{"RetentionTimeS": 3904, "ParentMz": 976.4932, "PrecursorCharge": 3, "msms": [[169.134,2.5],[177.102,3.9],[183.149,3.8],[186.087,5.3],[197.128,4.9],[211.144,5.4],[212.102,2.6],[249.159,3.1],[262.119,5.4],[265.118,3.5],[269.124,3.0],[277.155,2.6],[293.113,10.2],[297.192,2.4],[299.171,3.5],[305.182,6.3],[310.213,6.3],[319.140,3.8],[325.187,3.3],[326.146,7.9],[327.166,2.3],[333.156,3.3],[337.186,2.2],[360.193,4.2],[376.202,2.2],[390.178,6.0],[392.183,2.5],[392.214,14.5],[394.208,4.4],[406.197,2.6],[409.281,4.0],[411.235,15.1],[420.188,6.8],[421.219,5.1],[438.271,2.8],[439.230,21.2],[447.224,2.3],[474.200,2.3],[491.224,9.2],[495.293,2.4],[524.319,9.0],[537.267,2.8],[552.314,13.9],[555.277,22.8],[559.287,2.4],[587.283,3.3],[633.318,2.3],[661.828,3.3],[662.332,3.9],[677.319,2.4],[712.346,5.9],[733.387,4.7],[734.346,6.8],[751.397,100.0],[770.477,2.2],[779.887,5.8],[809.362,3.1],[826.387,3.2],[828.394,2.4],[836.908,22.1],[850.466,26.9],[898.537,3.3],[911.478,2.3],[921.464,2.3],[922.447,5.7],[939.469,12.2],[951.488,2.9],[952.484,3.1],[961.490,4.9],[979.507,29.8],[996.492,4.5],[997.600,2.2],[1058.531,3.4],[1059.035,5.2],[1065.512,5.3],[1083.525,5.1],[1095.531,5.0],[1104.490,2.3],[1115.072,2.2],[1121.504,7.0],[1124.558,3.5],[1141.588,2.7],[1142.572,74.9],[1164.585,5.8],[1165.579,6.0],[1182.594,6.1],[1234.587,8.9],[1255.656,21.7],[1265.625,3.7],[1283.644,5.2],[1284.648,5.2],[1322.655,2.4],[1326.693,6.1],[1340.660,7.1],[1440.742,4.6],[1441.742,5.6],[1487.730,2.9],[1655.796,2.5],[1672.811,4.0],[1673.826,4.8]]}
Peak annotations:
m/z 751.397: y7
m/z 1142.572: y10
m/z 979.507: y9
m/z 850.466: y8
m/z 555.277: y5
m/z 1255.656: y11
m/z 439.230: b6
m/z 411.235: a6
m/z 392.214: y4
m/z 552.314: b7
m/z 939.469: b10
m/z 293.113: int YQ[Deamidated]
m/z 524.319: a7
m/z 326.146: b5
m/z 1340.660: b15
m/z 420.188: int TGFN
m/z 305.182: y3
m/z 1326.693: y12
m/z 1182.594: b13
m/z 390.178: int GFNA
m/z 1165.579: b13-H2O iso1
m/z 712.346: b8
m/z 1164.585: b13-H2O
m/z 922.447: b10-NH3
m/z 1441.742: y13 iso1
m/z 262.119: int FN
m/z 186.087: int NA
m/z 1065.512: b12-H2O
m/z 1284.648: b14 iso1
m/z 1283.644: b14
m/z 421.219: b6-H2O
m/z 1083.525: b12
m/z 961.490: y9-H2O
m/z 197.128: int VP
m/z 1673.826: b18 iso1
m/z 733.387: y7-H2O
m/z 1440.742: y13
m/z 996.492: b11
m/z 360.193: int PVY
m/z 1672.811: b18
m/z 319.140: int GFN
m/z 1265.625: b14-H2O
m/z 299.171: int NAI
m/z 265.118: int YQ[Deamidated]-CO
m/z 1124.558: y10-H2O
m/z 325.187: int PGGI
m/z 333.156: int FNA
m/z 826.387: b9
m/z 249.159: int IY-CO
m/z 809.362: b9-NH3
m/z 269.124: b4
m/z 1487.730: b16
m/z 438.271: int PGGII
m/z 537.267: y5-H2O
m/z 277.155: int IY
m/z 212.102: b3
m/z 406.197: int IYQ[Deamidated]
m/z 392.183: int YQ[Deamidated]V
m/z 169.134: int VP-CO
m/z 1655.796: b18-NH3
m/z 1322.655: b15-H2O
m/z 447.224: int PVYS
m/z 911.478: a10
m/z 921.464: b10-H2O
m/z 376.202: y7^2
Shortlist:
* GGPGGIIC[Carbamidomethyl]NIGSVTGFNAIYQ[Deamidated]VPVYSGTK: 99%
Formula: C131H203N33O41S
Precursor error: +1.5 ppm
Precursor neutral mass: 2926.458 Da
Residues the ladder does not order: G1-P3, P23-V24, G27-K29

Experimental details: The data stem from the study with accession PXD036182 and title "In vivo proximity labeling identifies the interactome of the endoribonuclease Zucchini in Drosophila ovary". Species sampled: Drosophila melanogaster. Conditions of this sample: material: ovary; extract: streptavidin-enriched biotinylated peptides. Digest: trypsin. The peptide ions were fragmented by HCD; the mass spectrometer was Orbitrap Eclipse.